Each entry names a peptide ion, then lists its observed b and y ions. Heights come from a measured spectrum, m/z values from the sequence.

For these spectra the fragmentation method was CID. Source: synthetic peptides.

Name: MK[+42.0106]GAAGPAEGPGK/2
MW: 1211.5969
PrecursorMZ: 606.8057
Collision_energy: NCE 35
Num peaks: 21
301.19 3 y3
302.15 25 b2
358.21 13 y4
359.17 14 b3
430.21 14 b4
456.23 1 y11²⁺
487.25 5 y5
501.25 14 b5
533.75 1 b12²⁺
541.29 18 y12²⁺
558.29 7 y6
655.34 13 y7
712.36 40 y8
726.36 3 b8
783.40 33 y9
854.44 10 y10
855.40 12 b9
911.46 100 y11
912.42 29 b10
1066.50 2 b12
1081.56 2 y12

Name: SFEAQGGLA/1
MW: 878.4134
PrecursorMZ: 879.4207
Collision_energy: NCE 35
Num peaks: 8
435.19 4 b4
445.24 6 y5
516.28 7 y6
563.25 7 b5
620.27 5 b6
645.32 6 y7
677.29 10 b7
790.37 100 b8

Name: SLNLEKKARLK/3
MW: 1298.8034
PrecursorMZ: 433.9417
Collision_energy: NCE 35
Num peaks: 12
201.12 5 b2
308.22 2 y5²⁺
372.27 12 y6²⁺
416.30 2 y3
428.25 7 b4
487.34 3 y4
493.33 5 y8²⁺
550.35 100 y9²⁺
557.29 2 b5
577.36 2 b10²⁺
606.89 5 y10²⁺
615.43 2 y5

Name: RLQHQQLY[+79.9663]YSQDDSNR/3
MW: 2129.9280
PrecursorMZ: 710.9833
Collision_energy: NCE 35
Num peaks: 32
268.16 1 b4²⁺
270.19 2 b2
332.19 9 b5²⁺
376.19 11 y3
396.22 35 b6²⁺
398.25 7 b3
452.76 30 b7²⁺
491.22 13 y4
535.31 23 b4
574.27 100 b8²⁺
606.25 19 y5
614.22 2 y9²⁺
655.81 14 b9²⁺
663.37 15 b5
670.76 7 y10²⁺
699.32 20 b10²⁺
734.31 15 y6
734.79 5 y11²⁺
763.35 8 b11²⁺
791.43 9 b6
798.82 3 y12²⁺
821.34 53 y7
867.35 9 y13²⁺
878.38 13 b13²⁺
904.51 4 b7
978.92 4 b15²⁺
984.40 37 y8
987.92 2 y15²⁺
1147.54 4 b8
1227.43 16 y9
1310.60 2 b9
1340.52 5 y10

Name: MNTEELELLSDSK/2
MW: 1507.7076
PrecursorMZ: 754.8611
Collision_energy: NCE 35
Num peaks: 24
234.14 16 y2
246.09 14 b2
347.14 8 b3
349.17 19 y3
436.20 100 y4
476.18 9 b4
549.29 55 y5
605.22 10 b5
632.32 5 y11²⁺
662.37 56 y6
689.34 5 y12²⁺
718.31 14 b6
791.41 65 y7
847.35 14 b7
904.50 59 y8
960.43 23 b8
1033.54 57 y9
1073.52 48 b9
1160.55 13 b10
1162.58 31 y10
1263.63 54 y11
1275.58 7 b11
1362.61 3 b12
1377.67 8 y12

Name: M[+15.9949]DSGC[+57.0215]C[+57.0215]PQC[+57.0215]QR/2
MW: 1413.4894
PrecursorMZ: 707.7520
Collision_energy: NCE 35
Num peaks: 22
263.07 9 b2
303.18 8 y2
350.10 4 b3
407.12 2 b4
424.68 4 y6²⁺
463.21 31 y3
504.69 3 y7²⁺
533.20 3 y8²⁺
567.15 16 b5
576.72 18 y9²⁺
591.27 5 y4
634.23 2 y10²⁺
688.32 100 y5
727.18 18 b6
848.35 45 y6
952.30 15 b8
1008.38 11 y7
1065.40 25 y8
1112.33 6 b9
1152.43 15 y9
1240.39 8 b10
1267.46 1 y10

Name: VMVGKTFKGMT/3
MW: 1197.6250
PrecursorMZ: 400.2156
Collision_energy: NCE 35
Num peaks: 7
231.12 8 b2
342.67 1 y6²⁺
435.23 4 y8²⁺
436.22 2 y4
484.77 100 y9²⁺
540.29 5 b10²⁺
550.29 15 y10²⁺

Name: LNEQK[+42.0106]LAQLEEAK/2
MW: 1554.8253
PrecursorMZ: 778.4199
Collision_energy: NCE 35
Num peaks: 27
228.13 2 b2
347.19 12 y3
357.18 6 b3
476.24 27 y4
485.24 7 b4
536.31 3 y9²⁺
540.81 1 b9²⁺
589.32 41 y5
600.34 12 y10²⁺
655.34 32 b5
664.86 12 y11²⁺
669.85 1 b11²⁺
705.37 1 b12²⁺
717.38 49 y6
721.88 12 y12²⁺
768.43 15 b6
788.41 100 y7
839.46 18 b7
901.50 81 y8
967.52 18 b8
1071.60 44 y9
1080.60 21 b9
1199.66 20 y10
1209.65 18 b10
1328.71 12 y11
1338.69 14 b11
1409.73 10 b12

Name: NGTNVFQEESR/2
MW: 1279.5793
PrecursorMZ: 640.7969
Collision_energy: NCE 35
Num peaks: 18
262.15 8 y2
273.12 4 b3
387.16 4 b4
391.19 9 y3
486.23 22 b5
520.24 18 y4
555.26 8 y9²⁺
583.78 7 y10²⁺
633.30 5 b6
648.29 19 y5
761.36 5 b7
795.36 100 y6
890.40 2 b8
894.43 18 y7
1008.47 31 y8
1019.44 6 b9
1106.47 3 b10
1109.52 3 y9